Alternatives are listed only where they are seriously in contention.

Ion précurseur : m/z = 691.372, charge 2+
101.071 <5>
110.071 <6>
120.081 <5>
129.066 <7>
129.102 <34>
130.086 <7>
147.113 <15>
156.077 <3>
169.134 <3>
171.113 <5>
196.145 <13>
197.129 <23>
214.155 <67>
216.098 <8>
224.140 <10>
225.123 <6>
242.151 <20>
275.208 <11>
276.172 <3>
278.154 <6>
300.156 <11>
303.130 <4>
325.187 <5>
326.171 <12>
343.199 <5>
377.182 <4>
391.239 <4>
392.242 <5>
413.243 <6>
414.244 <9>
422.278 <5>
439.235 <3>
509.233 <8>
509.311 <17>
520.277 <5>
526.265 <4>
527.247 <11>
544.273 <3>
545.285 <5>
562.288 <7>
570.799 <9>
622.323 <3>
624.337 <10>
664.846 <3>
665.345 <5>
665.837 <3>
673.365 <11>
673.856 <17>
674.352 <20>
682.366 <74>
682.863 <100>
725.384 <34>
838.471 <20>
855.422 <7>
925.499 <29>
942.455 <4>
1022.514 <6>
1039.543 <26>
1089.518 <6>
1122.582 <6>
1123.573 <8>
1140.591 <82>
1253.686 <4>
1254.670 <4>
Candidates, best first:
  QITNSLTDSFKK - 99%
Calculated mass: 1380.7249 Da; Matched intensity: 79%; Cleavages seen: 11 of 11; From protein: Secreted dipeptidyl-peptidase IV family protein (Celly_0995, F0RE62); Organism: Cellulophaga lytica; Observed mass: 1380.729 Da
Ions assigned: [(101.07, "a1"), (120.08, "imm F"), (129.10, "y1-18"), (130.09, "y1-17"), (147.11, "y1"), (214.16, "a2"), (216.10, "TN internal"), (224.14, "b2-18"), (225.12, "b2-17"), (242.15, "b2"), (275.21, "y2"), (276.17, "FK internal"), (303.13, "TNS internal"), (325.19, "b3-18"), (326.17, "b3-17"), (343.20, "b3"), (422.28, "y3"), (439.24, "b4-18"), (509.31, "y4"), (520.28, "y9^2+"), (526.27, "b5-18"), (527.25, "b5-17"), (544.27, "b5"), (562.29, "y10-17^2+"), (570.80, "y10^2+"), (624.34, "y5"), (682.37, "precursor-18^2+"), (682.86, "precursor-17^2+"), (725.38, "y6"), (838.47, "y7"), (855.42, "b8-18"), (925.50, "y8"), (942.46, "b9-18"), (1022.51, "y9-17"), (1039.54, "y9"), (1089.52, "b10-18"), (1122.58, "y10-18"), (1123.57, "y10-17"), (1140.59, "y10"), (1253.69, "y11")]

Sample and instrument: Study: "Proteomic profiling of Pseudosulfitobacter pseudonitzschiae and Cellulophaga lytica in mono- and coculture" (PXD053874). The study covers Cellulophaga lytica and Pseudosulfitobacter pseudonitzschiae. Sample details: material: cells from agar colonies; medium: RMAR agar (1.2% agar). Protease for the digest: trypsin. Tandem mass spectra were obtained on Orbitrap Exploris 480 by means of HCD fragmentation.